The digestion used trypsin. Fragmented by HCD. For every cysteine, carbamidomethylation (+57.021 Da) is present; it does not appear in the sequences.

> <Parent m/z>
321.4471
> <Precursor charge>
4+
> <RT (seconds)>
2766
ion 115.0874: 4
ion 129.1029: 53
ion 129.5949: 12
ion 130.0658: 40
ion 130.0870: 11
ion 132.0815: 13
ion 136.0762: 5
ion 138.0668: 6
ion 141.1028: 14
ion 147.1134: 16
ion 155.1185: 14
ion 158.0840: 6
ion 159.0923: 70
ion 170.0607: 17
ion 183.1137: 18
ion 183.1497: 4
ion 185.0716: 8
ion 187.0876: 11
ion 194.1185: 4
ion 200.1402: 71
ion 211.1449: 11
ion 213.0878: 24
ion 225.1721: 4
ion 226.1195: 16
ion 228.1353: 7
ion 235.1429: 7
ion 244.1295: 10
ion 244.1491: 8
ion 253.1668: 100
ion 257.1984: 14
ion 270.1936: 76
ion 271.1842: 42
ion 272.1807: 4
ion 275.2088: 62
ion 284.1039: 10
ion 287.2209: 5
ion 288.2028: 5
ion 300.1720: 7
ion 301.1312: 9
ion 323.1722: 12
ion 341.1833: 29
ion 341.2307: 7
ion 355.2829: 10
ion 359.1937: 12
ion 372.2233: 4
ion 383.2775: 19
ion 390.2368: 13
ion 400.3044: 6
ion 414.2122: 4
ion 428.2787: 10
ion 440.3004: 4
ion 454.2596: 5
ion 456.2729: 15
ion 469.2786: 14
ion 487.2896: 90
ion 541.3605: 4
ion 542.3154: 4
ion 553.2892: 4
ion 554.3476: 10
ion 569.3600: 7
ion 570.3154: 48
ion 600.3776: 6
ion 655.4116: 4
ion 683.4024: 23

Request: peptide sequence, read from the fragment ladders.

The precursor has m/z 321.4471 and charge 4+, which gives a neutral mass of 1281.759 Da.

For the y series, read from the C-terminus and start from water plus a proton (19.018):
y1 147.1134: +128.0956 = K
y2 275.2088: +128.0954 = K
y3 390.2368: +115.0280 = D
y4 487.2896: +97.0528 = P
y5 600.3776: +113.0880 = L/I
MH+ exceeds the last y ion by 682.39, corresponding to a gap, not read here

Take a proton (1.007) as the start and read the b series from the N-terminus:
b2 270.1936: +269.1863 = a gap consistent with L/I + R
b3 383.2775: +113.0839 = L/I
b4 569.3600: +186.0825 = W
b5 683.4024: +114.0424 = N

Partial sequence: {269.1863}LWNLPDKK. L is written for L/I.

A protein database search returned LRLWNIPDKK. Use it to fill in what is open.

Gap 269.1863 -> LR (269.185)
Its calculated mass is 1281.756 Da, and the precursor gives 1281.759.

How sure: almost certain
Annotation: [(129.1029, "y1-H2O"), (129.5949, "y2-NH3++"), (130.0870, "y1-NH3"), (147.1134, "y1"), (159.0923, "imm W"), (183.1497, "IP-CO internal"), (200.1402, "NI-CO internal"), (211.1449, "IP internal"), (213.0878, "PD internal"), (228.1353, "NI internal"), (235.1429, "y4-H2O++"), (244.1295, "DK internal"), (244.1491, "y4++"), (253.1668, "b2-NH3"), (257.1984, "y2-H2O"), (270.1936, "b2"), (275.2088, "y2"), (300.1720, "LW internal"), (301.1312, "WN internal"), (341.1833, "PDK internal"), (355.2829, "a3"), (372.2233, "y3-H2O"), (383.2775, "b3"), (390.2368, "y3"), (414.2122, "LWN internal"), (456.2729, "RLW internal"), (469.2786, "y4-H2O"), (487.2896, "y4"), (541.3605, "a4"), (569.3600, "b4"), (570.3154, "RLWN internal"), (600.3776, "y5"), (655.4116, "a5"), (683.4024, "b5")]